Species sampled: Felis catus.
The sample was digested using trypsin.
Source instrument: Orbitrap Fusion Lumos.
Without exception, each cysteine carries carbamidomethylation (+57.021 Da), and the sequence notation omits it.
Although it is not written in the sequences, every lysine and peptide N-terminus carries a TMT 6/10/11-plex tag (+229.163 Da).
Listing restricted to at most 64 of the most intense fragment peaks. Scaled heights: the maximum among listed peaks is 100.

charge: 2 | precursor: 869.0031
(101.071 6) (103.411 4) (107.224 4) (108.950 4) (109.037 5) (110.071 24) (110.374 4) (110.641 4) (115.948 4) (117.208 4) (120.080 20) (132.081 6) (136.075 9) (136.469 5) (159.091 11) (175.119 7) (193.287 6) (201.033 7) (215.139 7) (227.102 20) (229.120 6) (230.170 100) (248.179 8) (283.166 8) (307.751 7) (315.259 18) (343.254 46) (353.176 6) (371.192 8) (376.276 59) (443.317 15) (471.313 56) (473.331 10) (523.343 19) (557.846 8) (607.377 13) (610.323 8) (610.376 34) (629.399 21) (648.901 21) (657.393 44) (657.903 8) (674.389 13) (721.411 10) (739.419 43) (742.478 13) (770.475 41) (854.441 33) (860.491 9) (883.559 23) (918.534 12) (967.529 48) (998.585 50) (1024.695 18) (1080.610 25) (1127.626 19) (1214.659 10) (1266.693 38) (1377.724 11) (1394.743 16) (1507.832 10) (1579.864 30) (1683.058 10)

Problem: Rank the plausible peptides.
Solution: LQWLLDESFK 0.99

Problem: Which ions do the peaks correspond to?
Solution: 230.170 (tag ion) | 376.276 (y1) | 471.313 (b2) | 998.585 (b6) | 967.529 (y6) | 343.254 (b1) | 657.393 (b3) | 739.419 (y4) | 770.475 (b4) | 1266.693 (y8) | 610.376 (y3) | 854.441 (y5) | 1080.610 (y7) | 883.559 (b5) | 629.399 (a3) | 120.080 (Imm-F) | 523.343 (y2) | 1127.626 (b7) | 315.259 (a1) | 1394.743 (y9) | 443.317 (a2) | 742.478 (a4) | 1377.724 (y9-NH3) | 159.091 (Imm-W) | 1214.659 (b8) | 721.411 (y4-H2O) | 860.491 (precursor-NH3++) | 101.071 (Imm-Q) | 229.120 (int(LD))

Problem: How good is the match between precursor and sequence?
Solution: Theoretical m/z 869.0030; mass error +0.1 ppm.

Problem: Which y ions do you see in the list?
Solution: y1, y2, y3, y4, y5, y6, y7, y8 and y9.

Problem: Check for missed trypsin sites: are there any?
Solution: There are none.

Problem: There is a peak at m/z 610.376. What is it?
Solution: That's y3 at m/z 610.376, in other words the last 3 residues (SFK), charge 1+.